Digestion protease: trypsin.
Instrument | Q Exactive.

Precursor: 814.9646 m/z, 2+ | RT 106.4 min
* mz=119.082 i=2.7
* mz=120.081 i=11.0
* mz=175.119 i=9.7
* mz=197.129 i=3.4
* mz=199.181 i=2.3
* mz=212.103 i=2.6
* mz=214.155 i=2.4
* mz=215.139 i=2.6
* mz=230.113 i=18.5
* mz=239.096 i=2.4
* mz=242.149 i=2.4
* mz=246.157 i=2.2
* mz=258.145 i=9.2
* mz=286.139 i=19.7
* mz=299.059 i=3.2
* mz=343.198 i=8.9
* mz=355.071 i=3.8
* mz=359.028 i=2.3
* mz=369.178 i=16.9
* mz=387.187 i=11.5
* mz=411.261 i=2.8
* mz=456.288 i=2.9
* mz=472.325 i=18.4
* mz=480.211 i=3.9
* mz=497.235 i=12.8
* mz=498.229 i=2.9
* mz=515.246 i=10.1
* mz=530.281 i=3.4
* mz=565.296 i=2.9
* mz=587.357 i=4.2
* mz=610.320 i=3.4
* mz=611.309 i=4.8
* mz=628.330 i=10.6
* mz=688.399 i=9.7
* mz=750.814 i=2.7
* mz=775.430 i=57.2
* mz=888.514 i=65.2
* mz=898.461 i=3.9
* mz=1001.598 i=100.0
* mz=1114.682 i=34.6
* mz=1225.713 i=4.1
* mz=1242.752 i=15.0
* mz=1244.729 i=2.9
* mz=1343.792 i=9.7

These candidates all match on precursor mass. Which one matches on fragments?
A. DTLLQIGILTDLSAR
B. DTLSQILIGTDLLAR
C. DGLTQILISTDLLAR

Select C (DGLTQILISTDLLAR). Totals of matched b and y ions: 4 for A, 5 for B and 15 for C.

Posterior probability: 99%
Fragment assignments: 1001.598 y9, 888.514 y8, 775.430 y7, 1114.682 y10, 286.139 b3, 230.113 int. TQ, 472.325 y4, 369.178 b4-H2O, 1242.752 y11, 497.235 b5-H2O, 387.187 b4, 628.330 b6, 515.246 b5, 688.399 y6, 175.119 y1, 1343.792 y12, 258.145 a3, 343.198 int. LTQ, 611.309 b6-NH3, 587.357 y5, 1225.713 y11-NH3, 610.320 b6-H2O, 197.129 int. LT-H2O, 215.139 int. LT, 212.103 int. TQ-H2O, 214.155 int. QI-CO, 242.149 int. QI, 246.157 y2